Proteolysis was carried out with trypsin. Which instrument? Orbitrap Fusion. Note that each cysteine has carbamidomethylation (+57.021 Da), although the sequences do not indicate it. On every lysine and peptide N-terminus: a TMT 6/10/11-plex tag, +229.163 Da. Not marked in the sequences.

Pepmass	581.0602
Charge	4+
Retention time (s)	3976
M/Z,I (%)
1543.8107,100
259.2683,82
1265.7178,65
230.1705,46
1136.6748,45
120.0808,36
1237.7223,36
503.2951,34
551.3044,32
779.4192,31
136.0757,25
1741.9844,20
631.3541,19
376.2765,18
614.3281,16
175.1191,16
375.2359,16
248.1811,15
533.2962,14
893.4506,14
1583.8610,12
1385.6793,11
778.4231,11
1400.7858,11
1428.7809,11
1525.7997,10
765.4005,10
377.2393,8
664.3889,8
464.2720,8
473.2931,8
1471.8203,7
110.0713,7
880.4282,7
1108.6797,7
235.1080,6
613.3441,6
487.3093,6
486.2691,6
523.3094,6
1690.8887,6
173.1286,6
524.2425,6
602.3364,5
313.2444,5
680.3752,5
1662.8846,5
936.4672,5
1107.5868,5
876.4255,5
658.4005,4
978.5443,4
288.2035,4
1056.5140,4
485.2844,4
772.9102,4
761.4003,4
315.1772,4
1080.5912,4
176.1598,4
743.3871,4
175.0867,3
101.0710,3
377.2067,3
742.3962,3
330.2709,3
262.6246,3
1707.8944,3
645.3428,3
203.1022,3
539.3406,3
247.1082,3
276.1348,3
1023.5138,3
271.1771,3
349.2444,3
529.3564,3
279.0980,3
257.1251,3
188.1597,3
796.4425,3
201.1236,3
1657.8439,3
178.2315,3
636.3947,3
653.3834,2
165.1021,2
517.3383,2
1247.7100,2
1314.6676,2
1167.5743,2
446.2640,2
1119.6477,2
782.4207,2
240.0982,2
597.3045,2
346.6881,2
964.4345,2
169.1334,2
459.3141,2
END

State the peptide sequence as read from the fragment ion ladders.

For the precursor at m/z 581.0602 in charge state 4+, the neutral mass is 2320.212 Da.

y series, reading in from the C-terminus, initial value water plus a proton (19.018):
y1 175.1191: +156.1013 = R
y2 288.2035: +113.0844 = L/I
y3 375.2359: +87.0324 = S
y4 503.2951: +128.0592 = Q
y5 631.3541: +128.0590 = Q
y6 778.4231: +147.0690 = F
y7 893.4506: +115.0275 = D
y8 1056.5140: +163.0634 = Y
y 1657.8439: +601.3299 = an unread stretch
Taking the last y ion from MH+ leaves 663.38 = an unread stretch

Here is the b series, read from the N-terminus and starting from a proton (1.007):
b1 377.2393: +376.2320 = F with the terminal +229.16
b2 464.2720: +87.0327 = S
b3 551.3044: +87.0324 = S
b4 664.3889: +113.0845 = L/I
b5 779.4192: +115.0303 = D
b6 1136.6748: +357.2556 = K(+229.16)
b7 1265.7178: +129.0430 = E
b8 1428.7809: +163.0631 = Y
b9 1543.8107: +115.0298 = D
b10 1690.8887: +147.0780 = F

FSSLDKEYDFQQSIR is the matched peptide, and its calculated mass is 2320.211 Da. The masses do not tell L from I, so that choice is not read from the ladders.

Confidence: 0.99
Fragment ions:
mz,ion
101.0710,Q immonium
120.0808,F immonium
136.0757,Y immonium
173.1286,internal-SL-CO
175.1191,y1
201.1236,internal-SL
230.1705,tag ion
257.1251,internal-QQ
271.1771,y2-NH3
276.1348,internal-FQ
279.0980,internal-YD
288.2035,y2
349.2444,a1
375.2359,y3
377.2393,b1
446.2640,b2-H2O
459.3141,internal-KE-CO
464.2720,b2
473.2931,internal-DK
485.2844,y4-H2O
486.2691,y4-NH3
487.3093,internal-KE
503.2951,y4
523.3094,a3
533.2962,b3-H2O
551.3044,b3
602.3364,internal-DKE
613.3441,y5-H2O
614.3281,y5-NH3
631.3541,y5
636.3947,a4
664.3889,b4
761.4003,b5-H2O
765.4005,internal-DKEY
778.4231,y6
779.4192,b5
876.4255,y7-NH3
893.4506,y7
1056.5140,y8
1108.6797,a6
1119.6477,b6-NH3
1136.6748,b6
1237.7223,a7
1247.7100,b7-H2O
1265.7178,b7
1400.7858,a8
1428.7809,b8
1525.7997,b9-H2O
1543.8107,b9
1657.8439,y11
1662.8846,a10
1690.8887,b10